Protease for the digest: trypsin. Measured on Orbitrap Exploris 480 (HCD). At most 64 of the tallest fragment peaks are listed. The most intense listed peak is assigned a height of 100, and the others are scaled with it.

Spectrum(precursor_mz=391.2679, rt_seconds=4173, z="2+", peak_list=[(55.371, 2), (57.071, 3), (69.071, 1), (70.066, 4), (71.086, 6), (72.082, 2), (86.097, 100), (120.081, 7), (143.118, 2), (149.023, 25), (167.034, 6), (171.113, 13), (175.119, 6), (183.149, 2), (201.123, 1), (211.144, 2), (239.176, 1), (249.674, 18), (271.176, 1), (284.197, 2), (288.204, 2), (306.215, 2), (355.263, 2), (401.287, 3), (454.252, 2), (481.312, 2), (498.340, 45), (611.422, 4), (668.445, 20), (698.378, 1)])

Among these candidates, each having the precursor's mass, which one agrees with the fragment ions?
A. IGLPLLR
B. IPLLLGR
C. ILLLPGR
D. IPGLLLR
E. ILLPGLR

The answer is A. b and y ions matched: 10 for A, 3 for B, 2 for C, 5 for D and 3 for E.

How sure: high, 99%
Fragment matches:
P immonium: 70.07
L/I immonium: 86.10
a2: 143.12
b2: 171.11
y1: 175.12
internal LP-28: 183.15
internal LP: 211.14
y4^2+: 249.67
y2-17: 271.18
b3: 284.20
y2: 288.20
y5^2+: 306.22
y3: 401.29
y4-17: 481.31
y4: 498.34
y5: 611.42
y6: 668.45